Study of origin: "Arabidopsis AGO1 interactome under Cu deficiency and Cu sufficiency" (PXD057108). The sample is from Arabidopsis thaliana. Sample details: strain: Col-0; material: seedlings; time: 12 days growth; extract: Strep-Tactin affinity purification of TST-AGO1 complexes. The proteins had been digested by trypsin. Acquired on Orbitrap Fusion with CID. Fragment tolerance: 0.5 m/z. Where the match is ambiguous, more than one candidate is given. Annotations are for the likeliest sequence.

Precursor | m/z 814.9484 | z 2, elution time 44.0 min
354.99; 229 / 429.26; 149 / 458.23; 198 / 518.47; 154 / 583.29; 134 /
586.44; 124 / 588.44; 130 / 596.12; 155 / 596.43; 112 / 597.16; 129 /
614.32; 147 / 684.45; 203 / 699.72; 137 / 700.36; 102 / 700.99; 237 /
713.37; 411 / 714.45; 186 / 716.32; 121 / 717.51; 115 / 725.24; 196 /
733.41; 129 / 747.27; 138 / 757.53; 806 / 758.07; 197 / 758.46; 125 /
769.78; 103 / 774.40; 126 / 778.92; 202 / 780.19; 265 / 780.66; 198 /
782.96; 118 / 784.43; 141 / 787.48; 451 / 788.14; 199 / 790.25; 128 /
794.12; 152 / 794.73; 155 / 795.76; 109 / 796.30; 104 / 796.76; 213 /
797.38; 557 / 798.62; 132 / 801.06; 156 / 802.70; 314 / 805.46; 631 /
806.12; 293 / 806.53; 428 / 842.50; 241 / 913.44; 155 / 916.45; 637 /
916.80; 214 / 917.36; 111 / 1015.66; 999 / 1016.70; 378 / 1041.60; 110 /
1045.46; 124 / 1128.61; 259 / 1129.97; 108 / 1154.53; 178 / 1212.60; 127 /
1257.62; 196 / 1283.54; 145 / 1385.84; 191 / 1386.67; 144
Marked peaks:
458.23	y4-NH3
586.44	a5
588.44	y5
596.43	b5-H2O
614.32	b5
713.37	b6
714.45	b6 13C
716.32	y6
757.53	y13++
787.48	y7
805.46	p-H2O++
842.50	b7
913.44	b8
916.45	y8
1015.66	y9
1016.70	y9 13C
1041.60	b9
1128.61	y10
1154.53	b10
1257.62	y11
1385.84	y12
1386.67	y12 13C
First choice: DKQEIVEAQLQLSK (confidence 99%)
Modified residues: none | Calculated mass: 1627.8781 Da | Share of listed intensity explained: 48% | Bond coverage: 10 of 13